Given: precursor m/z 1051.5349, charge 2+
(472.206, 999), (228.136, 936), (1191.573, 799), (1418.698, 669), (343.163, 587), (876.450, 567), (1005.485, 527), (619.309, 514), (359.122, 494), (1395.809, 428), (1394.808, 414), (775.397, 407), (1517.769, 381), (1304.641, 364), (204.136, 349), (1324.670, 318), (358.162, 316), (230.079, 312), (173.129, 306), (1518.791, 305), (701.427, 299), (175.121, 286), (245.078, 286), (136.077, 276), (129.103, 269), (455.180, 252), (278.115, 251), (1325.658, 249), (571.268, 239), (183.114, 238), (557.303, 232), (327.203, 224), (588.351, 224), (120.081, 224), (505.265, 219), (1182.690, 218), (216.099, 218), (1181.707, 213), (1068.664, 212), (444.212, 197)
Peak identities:
* 204.136 = y2+ +GK
* 505.265 = y5+ +SDV
* 619.309 = y6+ +N
* 775.397 = y8+ +GV
* 876.450 = y9+ +T
* 1005.485 = y10+ +E
* 1191.573 = y11+ +W
* 1418.698 = y13+ +NL
* 1517.769 = y14+ +V
* 228.136 = b2+ +LN
* 343.163 = b3+ +D
* 472.206 = b4+ +E
* 129.103 = y1-H2O+
* 455.180 = b4-NH3+
* 444.212 = a4+
* 230.079 = int. ND
* 245.078 = int. DE
* 327.203 = int. IVN
* 358.162 = int. DEI
* 359.122 = int. NDE
First choice: LNDEIVNLWETGVNSDVGK (0.90)
Matched intensity: 63%
Protein match: RNA-binding protein RMD9, mitochondrial (RMD9, Q5A2V2)
Neutral mass: 2101.055 Da

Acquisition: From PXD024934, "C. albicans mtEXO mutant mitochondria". Species of origin: Candida albicans. Sample conditions: material: isolated mitochondria; extract: FASP trypsin digest. Enzymatic digestion was performed using trypsin. Instrument = LTQ Orbitrap Elite; fragmentation = HCD.